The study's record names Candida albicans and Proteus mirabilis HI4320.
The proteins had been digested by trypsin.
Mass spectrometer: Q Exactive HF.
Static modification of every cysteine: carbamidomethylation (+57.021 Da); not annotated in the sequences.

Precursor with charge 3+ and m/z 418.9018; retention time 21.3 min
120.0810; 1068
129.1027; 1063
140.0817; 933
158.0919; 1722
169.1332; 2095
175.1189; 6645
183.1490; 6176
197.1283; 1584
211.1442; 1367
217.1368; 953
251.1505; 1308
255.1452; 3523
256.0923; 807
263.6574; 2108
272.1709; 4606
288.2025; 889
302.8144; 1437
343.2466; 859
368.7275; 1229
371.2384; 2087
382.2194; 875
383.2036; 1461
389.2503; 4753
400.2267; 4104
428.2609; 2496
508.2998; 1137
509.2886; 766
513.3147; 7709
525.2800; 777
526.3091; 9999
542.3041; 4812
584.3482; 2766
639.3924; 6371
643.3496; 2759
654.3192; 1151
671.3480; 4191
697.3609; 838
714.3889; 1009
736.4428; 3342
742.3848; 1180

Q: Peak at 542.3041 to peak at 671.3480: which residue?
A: The gap is 129.0439, which matches glutamate (E), residue mass 129.0426.

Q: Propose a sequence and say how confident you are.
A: RTLGNEAIQPR (prob. 0.99)

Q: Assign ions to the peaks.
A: 158.0919 -> y1-NH3, 175.1189 -> y1, 255.1452 -> y2-NH3, 272.1709 -> y2, 343.2466 -> a3, 371.2384 -> b3, 382.2194 -> y3-H2O, 383.2036 -> y3-NH3, 400.2267 -> y3, 428.2609 -> b4, 513.3147 -> y4, 525.2800 -> b5-NH3, 542.3041 -> b5, 584.3482 -> y5, 643.3496 -> a6, 654.3192 -> b6-NH3, 671.3480 -> b6, 714.3889 -> a7, 742.3848 -> b7
Probable second peptide in the scan: VPLHTLR/2 at m/z 418.26, with 197.1283 -> b2, 288.2025 -> y2, 389.2503 -> y3, 526.3091 -> y4, 639.3924 -> y5, 736.4428 -> y6